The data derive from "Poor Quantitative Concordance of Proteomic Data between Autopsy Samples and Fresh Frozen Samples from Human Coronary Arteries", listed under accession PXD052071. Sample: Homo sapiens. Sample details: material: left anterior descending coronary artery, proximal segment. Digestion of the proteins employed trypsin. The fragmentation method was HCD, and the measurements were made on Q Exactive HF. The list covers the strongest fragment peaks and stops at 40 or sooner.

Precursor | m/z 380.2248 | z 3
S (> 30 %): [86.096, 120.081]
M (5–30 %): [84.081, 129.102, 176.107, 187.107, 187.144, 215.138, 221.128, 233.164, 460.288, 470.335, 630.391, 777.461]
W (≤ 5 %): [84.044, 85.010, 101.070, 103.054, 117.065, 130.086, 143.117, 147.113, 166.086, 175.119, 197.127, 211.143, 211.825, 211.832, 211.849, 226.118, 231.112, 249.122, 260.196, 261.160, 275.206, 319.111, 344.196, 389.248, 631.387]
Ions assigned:
  147.11 y1 +K
  275.21 y2 +K
  389.25 y3 +N
  460.29 y4 +A
  630.39 y6 +GI
  777.46 y7 +F
  249.12 b2 +FT
  129.10 y1-18
  130.09 y1-17
  231.11 b2-18
  344.20 b3-18
  221.13 a2
  187.14 internal-TL-28
  197.13 internal-TL-18
  215.14 internal-TL
  233.16 internal-LF-28
  261.16 internal-LF
  84.08 immonium K-17
  86.10 immonium L/I
  120.08 immonium F
Candidate sequences:
1. FTLFGIANKK (0.99)
Modified residues: none; Monoisotopic mass: 1137.6546 Da; Bonds covered: 7 of 9; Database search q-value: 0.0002; Protein match: Tenascin-X (TNXB, P22105); Neutral mass: 1137.653 Da